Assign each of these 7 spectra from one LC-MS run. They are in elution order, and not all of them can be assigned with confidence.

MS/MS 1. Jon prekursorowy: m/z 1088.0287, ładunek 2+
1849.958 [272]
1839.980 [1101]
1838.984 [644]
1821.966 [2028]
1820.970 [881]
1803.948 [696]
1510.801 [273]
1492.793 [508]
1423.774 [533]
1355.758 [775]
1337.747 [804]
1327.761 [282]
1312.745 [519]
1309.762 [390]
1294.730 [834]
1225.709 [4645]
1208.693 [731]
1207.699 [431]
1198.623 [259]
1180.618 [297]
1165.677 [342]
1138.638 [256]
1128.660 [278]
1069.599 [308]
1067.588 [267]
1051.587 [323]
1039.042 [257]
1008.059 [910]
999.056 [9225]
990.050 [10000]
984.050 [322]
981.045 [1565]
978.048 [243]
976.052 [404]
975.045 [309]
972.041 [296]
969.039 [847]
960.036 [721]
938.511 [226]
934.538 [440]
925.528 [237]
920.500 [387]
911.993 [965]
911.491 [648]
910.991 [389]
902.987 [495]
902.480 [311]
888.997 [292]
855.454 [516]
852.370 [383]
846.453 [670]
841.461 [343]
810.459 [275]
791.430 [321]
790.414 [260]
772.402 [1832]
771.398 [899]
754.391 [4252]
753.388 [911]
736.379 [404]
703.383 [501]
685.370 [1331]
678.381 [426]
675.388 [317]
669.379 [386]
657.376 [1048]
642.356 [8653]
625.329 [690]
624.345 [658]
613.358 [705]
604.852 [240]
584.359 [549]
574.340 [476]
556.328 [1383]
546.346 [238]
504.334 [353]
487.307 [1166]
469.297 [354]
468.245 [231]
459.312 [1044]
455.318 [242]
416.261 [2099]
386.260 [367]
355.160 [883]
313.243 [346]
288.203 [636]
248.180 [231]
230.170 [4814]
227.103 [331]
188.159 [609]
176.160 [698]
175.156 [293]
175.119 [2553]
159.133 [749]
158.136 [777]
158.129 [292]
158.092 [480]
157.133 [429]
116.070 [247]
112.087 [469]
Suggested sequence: [Acetyl]-SK[TMT6plex]S[Phospho]ES[Phospho]PK[TMT6plex]EPEQLR
ID confidence: low, 50%
Could also be: [Acetyl]-S[Phospho]K[TMT6plex]SES[Phospho]PK[TMT6plex]EPEQLR (low, 50%)
Identified fragments under the best match:
642.356: y5
230.170: tag ion
1225.709: y8
175.119: y1
416.261: y3
556.328: b3-H3PO4
685.370: b4-H3PO4
487.307: b2
459.312: a2
753.388: y6-H2O
771.398: y6
355.160: int(PEQ)
1294.730: y9-H3PO4
613.358: y8++
625.329: y5-NH3
624.345: y5-H2O
288.203: y2
584.359: int(PK[TMT6plex]E)
1423.774: y10-H3PO4
158.092: y1-NH3
112.087: immonium R-NH3
1207.699: y8-H2O
852.370: b5-H3PO4
469.297: b2-H2O
1128.660: y7
810.459: int(PK[TMT6plex]EPE)
1039.042: prec-H3PO4++
468.245: int(PEQL)
938.511: int(PK[TMT6plex]EPEQ)

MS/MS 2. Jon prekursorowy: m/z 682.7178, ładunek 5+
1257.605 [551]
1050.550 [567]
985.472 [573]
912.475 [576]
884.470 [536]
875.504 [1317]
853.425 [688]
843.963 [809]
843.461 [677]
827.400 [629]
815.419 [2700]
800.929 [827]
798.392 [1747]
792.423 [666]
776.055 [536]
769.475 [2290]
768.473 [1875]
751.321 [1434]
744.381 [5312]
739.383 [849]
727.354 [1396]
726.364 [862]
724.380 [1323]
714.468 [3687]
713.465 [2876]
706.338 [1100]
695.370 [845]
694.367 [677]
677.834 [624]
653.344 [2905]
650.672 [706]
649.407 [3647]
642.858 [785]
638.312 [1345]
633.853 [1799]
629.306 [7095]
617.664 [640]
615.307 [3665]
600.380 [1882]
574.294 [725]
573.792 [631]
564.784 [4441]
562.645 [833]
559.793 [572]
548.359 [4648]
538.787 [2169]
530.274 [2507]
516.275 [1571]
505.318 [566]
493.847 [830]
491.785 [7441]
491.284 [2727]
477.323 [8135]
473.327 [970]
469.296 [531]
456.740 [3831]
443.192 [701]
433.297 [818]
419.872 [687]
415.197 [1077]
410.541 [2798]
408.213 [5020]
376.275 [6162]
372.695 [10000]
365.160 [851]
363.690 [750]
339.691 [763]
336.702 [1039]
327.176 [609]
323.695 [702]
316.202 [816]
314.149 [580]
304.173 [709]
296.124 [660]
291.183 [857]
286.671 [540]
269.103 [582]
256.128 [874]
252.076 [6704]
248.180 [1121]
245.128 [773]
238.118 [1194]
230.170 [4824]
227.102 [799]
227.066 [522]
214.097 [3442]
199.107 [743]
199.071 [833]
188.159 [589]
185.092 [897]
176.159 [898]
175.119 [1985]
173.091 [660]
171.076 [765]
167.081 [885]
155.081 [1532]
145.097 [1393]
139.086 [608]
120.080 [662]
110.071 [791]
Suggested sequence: [TMT6plex]-RGEGDAPFS[Phospho]EPGTTSTQRPSS[Phospho]PETATK[TMT6plex]
ID confidence: low, 60%
Could also be: [TMT6plex]-RGEGDAPFS[Phospho]EPGTTSTQRPS[Phospho]SPETATK[TMT6plex] (very low, 15%); [TMT6plex]-RGEGDAPFS[Phospho]EPGTTS[Phospho]TQRPSSPETATK[TMT6plex] (very low, 10%); [TMT6plex]-RGEGDAPFS[Phospho]EPGTTST[Phospho]QRPSSPETATK[TMT6plex] (very low, 10%)
From protein: Serine/arginine repetitive matrix protein 2 (SRRM2, Q9UQ35)
Organism: Homo sapiens
Identified fragments under the best match:
372.695: b5++
477.323: y2
629.306: b10-H3PO4++
376.275: y1
744.381: b5
408.213: b6++
230.170: tag ion
548.359: y3
564.784: b9-H3PO4++
456.740: b7++
649.407: y4
815.419: b6
530.274: b8++
798.392: b6-NH3
516.275: y8-H3PO4++
155.081: int(PG)
727.354: b5-NH3
145.097: int(TA-CO)
875.504: y6
238.118: int(PGT-H2O)
706.338: b12-H3PO4++
185.092: int(PS)
167.081: int(PS-H2O)
256.128: int(PGT)
726.364: b5-H2O
800.929: y13-H3PO4++
316.202: y4-H2O++
227.102: int(EP)
642.858: y10-H3PO4++
245.128: int(PF)
363.690: b5-H2O++
199.107: int(EP-CO)
120.080: immonium F
173.091: int(TA)
677.834: b11-H3PO4++
912.475: b7
1257.605: b10-H3PO4
286.671: b3++

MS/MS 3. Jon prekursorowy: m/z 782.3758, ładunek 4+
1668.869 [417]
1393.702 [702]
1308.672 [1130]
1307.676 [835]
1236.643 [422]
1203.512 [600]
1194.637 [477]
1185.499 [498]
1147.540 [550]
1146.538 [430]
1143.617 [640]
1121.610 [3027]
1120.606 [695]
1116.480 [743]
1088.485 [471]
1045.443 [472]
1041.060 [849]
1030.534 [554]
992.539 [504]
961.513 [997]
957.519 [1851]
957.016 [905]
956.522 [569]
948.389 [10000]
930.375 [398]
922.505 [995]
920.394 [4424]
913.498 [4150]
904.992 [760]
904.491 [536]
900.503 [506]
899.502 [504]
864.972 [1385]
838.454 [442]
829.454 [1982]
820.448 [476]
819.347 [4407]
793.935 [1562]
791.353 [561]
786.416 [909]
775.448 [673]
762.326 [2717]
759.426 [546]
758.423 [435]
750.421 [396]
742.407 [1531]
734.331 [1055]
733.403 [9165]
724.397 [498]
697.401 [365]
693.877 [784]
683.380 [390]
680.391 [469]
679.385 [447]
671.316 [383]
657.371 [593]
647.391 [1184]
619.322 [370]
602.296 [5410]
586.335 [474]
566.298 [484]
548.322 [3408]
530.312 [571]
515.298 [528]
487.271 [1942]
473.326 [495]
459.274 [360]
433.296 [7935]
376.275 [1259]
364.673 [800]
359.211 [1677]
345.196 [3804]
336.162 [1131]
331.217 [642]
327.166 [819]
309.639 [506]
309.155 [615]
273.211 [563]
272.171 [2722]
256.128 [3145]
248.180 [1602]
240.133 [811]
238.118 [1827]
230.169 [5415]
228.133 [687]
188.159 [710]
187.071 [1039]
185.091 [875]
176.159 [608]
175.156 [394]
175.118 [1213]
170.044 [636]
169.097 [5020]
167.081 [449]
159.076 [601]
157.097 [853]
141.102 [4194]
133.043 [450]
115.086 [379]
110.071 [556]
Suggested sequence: [TMT6plex]-EQDC[Carbamidomethyl]GEPASPAASISRLS[Phospho]GEQVDGK[TMT6plex]
ID confidence: medium, 80%
Could also be: [TMT6plex]-EQDC[Carbamidomethyl]GEPASPAASIS[Phospho]RLSGEQVDGK[TMT6plex] (very low, 15%)
From protein: Frizzled-6 (FZD6, O60353)
Organism: Homo sapiens
Identified fragments under the best match:
948.389: b6
433.296: y2
230.169: tag ion
602.296: b3
169.097: int(PA)
920.394: a6
819.347: b5
141.102: int(PA-CO)
913.498: y16-H3PO4++
548.322: y3
256.128: int(PAS)
762.326: b4
829.454: y14-H3PO4++
487.271: b2
957.519: y17-H3PO4++ isotope
238.118: int(PAS-H2O)
359.211: b1
793.935: y13-H3PO4++
864.972: y15-H3PO4++
376.275: y1
647.391: y4
734.331: a4
187.071: int(GE)
961.513: y7
957.016: y17-H3PO4++
185.091: int(SP)
157.097: int(SP-CO)
1041.060: y19-H3PO4++
327.166: int(ASPA)
240.133: int(PAA)
693.877: y11-H3PO4++
1116.480: b8
228.133: int(QV)
775.448: y5
331.217: a1
1143.617: y9-H3PO4
159.076: int(AS)
1203.512: b9
530.312: y3-H2O
791.353: a5
1030.534: y8-H3PO4
904.491: y6
992.539: y18-H3PO4++
1185.499: b9-H2O
1045.443: b7
1088.485: a8
133.043: immonium C(cam)
167.081: int(SP-H2O)
758.423: y5-NH3
930.375: b6-H2O
750.421: y12-H3PO4++
459.274: a2

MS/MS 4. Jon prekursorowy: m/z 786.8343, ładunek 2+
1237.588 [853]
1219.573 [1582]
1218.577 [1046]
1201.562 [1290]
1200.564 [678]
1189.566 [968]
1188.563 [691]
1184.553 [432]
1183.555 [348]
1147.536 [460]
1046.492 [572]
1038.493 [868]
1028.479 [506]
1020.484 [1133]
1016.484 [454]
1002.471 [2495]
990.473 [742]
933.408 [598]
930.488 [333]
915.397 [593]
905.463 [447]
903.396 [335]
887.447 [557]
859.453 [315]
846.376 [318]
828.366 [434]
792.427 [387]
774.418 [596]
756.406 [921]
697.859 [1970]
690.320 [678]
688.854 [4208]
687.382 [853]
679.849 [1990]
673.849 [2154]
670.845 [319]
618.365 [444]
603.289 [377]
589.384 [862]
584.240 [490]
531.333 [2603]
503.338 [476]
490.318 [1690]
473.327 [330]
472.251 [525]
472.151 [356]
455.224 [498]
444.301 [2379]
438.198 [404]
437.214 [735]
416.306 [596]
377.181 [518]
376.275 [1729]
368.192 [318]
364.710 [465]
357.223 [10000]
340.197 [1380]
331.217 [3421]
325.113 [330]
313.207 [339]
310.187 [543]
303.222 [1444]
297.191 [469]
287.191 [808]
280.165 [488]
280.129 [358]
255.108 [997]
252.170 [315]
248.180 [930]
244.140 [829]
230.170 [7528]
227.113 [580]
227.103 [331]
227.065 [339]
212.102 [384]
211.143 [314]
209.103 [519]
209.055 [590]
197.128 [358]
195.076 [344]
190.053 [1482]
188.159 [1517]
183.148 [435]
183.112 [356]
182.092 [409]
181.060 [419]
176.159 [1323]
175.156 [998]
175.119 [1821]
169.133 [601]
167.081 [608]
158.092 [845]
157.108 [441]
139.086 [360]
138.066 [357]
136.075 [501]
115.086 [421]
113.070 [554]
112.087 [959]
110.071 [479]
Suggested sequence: [TMT6plex]-TLSSS[Phospho]SMDLS[Phospho]R
ID confidence: fairly high, 95%
Could also be: none found
Modified residues: a TMT 6/10/11-plex tag on the N-terminus, phosphorylation on S5 and phosphorylation on S10
Formula: C54[13C]4H104N15[15N]O28P2S
Monoisotopic mass: 1571.6506 Da
Precursor error: +2.2 ppm
Share of listed intensity explained: 39%
Cleavages seen: 5 of 10
From protein: Kinesin light chain 2 (KLC2, Q9H0B6)
Organism: Homo sapiens
Identified fragments:
357.223: y3-H3PO4
230.170: tag ion
331.217: b1
531.333: b3
444.301: b2
175.119: y1
303.222: a1
1020.484: b8-H3PO4
112.087: immonium R-NH3
687.382: b5-H3PO4
158.092: y1-NH3
244.140: y2-H3PO4
690.320: y6-H3PO4
774.418: b6-H3PO4
416.306: a2
472.251: y4-H3PO4
503.338: a3
905.463: b7-H3PO4
618.365: b4
157.108: y1-H2O
603.289: y5-H3PO4

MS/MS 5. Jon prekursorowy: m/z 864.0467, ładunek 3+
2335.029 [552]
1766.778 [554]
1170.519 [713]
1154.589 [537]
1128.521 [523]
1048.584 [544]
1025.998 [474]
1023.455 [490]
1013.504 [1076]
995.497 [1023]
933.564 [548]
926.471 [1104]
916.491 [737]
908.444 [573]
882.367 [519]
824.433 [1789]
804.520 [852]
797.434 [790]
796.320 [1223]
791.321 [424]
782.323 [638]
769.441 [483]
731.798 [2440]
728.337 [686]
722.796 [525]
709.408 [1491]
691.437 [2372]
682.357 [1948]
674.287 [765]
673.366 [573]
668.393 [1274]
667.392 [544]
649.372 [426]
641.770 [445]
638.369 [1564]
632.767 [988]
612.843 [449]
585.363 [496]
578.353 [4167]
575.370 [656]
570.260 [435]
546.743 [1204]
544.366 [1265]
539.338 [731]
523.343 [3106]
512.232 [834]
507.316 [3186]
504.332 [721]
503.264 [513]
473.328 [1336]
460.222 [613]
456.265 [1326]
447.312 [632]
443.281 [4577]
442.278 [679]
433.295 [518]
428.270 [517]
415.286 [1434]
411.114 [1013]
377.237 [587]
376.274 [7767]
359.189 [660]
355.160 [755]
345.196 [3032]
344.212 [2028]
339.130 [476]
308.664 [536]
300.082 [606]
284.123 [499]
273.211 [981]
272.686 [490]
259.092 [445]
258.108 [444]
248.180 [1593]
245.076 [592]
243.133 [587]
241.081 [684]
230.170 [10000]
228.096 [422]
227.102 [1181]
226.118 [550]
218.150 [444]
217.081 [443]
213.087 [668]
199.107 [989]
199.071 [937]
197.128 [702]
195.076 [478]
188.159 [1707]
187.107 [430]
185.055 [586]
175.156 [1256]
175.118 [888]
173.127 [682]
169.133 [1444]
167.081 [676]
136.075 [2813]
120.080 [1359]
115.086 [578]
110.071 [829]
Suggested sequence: [TMT6plex]-NDREY[Phospho]DS[Phospho]GDTDEIIAMK[TMT6plex]
ID confidence: low, 45%
Could also be: [TMT6plex]-NDREY[Phospho]DSGDT[Phospho]DEIIAMK[TMT6plex] (low, 45%); [TMT6plex]-NDREYDS[Phospho]GDT[Phospho]DEIIAMK[TMT6plex] (very low, 5%)
From protein: Nucleolar protein 8 (NOL8, Q76FK4)
Organism: Homo sapiens
Identified fragments under the best match:
230.170: tag ion
376.274: y1
578.353: y3
507.316: y2
136.075: immonium Y
691.437: y4
344.212: b1
804.520: y5
933.564: y6
1048.584: y7

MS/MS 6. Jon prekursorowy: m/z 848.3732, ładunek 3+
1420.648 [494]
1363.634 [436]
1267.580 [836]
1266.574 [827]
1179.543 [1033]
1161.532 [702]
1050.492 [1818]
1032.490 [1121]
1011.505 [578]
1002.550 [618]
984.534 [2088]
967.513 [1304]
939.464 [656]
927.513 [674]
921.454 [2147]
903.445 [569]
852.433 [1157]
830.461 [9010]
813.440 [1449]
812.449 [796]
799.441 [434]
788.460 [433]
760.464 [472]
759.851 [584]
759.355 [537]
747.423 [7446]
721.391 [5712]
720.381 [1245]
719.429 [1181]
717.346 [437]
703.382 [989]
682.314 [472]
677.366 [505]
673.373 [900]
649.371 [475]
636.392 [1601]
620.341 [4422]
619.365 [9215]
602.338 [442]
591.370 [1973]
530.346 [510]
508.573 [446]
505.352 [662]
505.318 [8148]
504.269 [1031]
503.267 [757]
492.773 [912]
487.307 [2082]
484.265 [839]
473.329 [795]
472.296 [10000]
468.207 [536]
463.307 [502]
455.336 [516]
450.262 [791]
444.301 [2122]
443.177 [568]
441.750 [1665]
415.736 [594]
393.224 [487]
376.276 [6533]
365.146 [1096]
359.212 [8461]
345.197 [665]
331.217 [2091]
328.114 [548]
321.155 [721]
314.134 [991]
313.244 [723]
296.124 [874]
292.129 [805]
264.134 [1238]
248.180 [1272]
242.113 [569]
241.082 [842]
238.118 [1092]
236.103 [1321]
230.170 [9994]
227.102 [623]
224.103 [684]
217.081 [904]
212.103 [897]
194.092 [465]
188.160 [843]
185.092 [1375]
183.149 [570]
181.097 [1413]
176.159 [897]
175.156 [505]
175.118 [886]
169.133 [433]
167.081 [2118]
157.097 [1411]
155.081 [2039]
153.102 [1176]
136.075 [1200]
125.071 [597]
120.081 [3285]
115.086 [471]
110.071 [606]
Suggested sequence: [TMT6plex]-ELFQT[Phospho]PGPS[Phospho]EESMTDEK[TMT6plex]
ID confidence: medium, 75%
Could also be: [TMT6plex]-ELFQT[Phospho]PGPSEES[Phospho]MTDEK[TMT6plex] (very low, 25%)
From protein: Proliferation marker protein Ki-67 (MKI67, P46013)
Organism: Homo sapiens
Identified fragments under the best match:
472.296: b2
230.170: tag ion
619.365: b3
830.461: b5-H3PO4
359.212: b1
505.318: y2
747.423: b4
376.276: y1
721.391: y4
620.341: y3
120.081: immonium F
921.454: y6-H2O
444.301: a2
331.217: a1
984.534: b7-H3PO4
487.307: y2-H2O
155.081: int(PG)
591.370: a3
1050.492: y7-H2O
719.429: a4
852.433: y5
703.382: y4-H2O
217.081: int(ES)
1267.580: y9-H3PO4 isotope
1266.574: y9-H3PO4
927.513: b6-H3PO4
939.464: y6
759.851: y12-H3PO4++ isotope
759.355: y12-H3PO4++
1420.648: y11-H3PO4
682.314: y10-H3PO4++
602.338: y3-H2O
1363.634: y10-H3PO4

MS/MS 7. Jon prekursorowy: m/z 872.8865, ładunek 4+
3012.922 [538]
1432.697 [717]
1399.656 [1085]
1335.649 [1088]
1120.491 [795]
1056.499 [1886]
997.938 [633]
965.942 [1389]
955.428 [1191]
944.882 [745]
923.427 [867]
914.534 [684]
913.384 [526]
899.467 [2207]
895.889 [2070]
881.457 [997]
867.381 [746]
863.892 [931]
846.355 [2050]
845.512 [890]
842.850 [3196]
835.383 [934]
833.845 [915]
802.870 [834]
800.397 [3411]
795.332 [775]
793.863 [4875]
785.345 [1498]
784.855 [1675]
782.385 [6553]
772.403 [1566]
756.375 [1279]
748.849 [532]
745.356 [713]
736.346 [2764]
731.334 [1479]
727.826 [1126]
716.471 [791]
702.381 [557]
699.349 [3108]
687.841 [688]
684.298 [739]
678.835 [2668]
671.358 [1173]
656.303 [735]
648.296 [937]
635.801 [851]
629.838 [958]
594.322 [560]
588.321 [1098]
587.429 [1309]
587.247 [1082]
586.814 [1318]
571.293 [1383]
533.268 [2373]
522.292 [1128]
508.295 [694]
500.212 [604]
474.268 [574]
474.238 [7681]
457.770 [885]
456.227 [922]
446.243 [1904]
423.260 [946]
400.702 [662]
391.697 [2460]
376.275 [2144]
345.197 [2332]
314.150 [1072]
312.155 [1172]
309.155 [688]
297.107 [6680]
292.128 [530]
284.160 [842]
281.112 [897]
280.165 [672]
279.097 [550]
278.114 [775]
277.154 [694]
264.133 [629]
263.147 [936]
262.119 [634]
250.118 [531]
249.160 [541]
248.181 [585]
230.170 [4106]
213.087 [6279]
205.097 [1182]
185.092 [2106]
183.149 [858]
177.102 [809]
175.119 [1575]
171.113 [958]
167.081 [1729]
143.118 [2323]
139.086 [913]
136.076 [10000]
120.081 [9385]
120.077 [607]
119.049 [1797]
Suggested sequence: [TMT6plex]-DEPQTVPDVPSFGES[Phospho]PPLS[Phospho]PIDM[Oxidation]DTQER
ID confidence: medium, 75%
Could also be: [TMT6plex]-DEPQTVPDVPS[Phospho]FGESPPLS[Phospho]PIDM[Oxidation]DTQER (very low, 15%)
From protein: Transcription factor JunD (JUND, P17535)
Organism: Homo sapiens
Identified fragments under the best match:
120.081: immonium F
474.238: b2
782.385: b5-H2O
230.170: tag ion
800.397: b5
699.349: b4
533.268: y4
345.197: b1
899.467: b6
846.355: y7-CH4SO
446.243: a2
1056.499: y9-CH4SO
175.119: y1
772.403: a5
731.334: y6-CH4SO
571.293: b3
671.358: a4
312.155: int(VPD)
1399.656: y12-H3PO4
881.457: b6-H2O
648.296: y5
456.227: b2-H2O
284.160: int(VPS)
1120.491: y9
795.332: y6
748.849: y13-H3PO4++
292.128: int(SFG)

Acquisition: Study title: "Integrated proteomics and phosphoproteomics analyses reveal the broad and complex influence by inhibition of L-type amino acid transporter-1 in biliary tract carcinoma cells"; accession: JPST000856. Sample source (organism): Homo sapiens. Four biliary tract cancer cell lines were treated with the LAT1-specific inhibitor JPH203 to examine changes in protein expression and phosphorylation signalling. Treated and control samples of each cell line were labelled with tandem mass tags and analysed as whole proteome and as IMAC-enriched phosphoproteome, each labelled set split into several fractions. The sample: strain: KKU-213; material: biliary tract cancer cells; extract: IMAC phosphopeptide enrichment. Digestion enzyme: trypsin. Spectrometer: Q Exactive.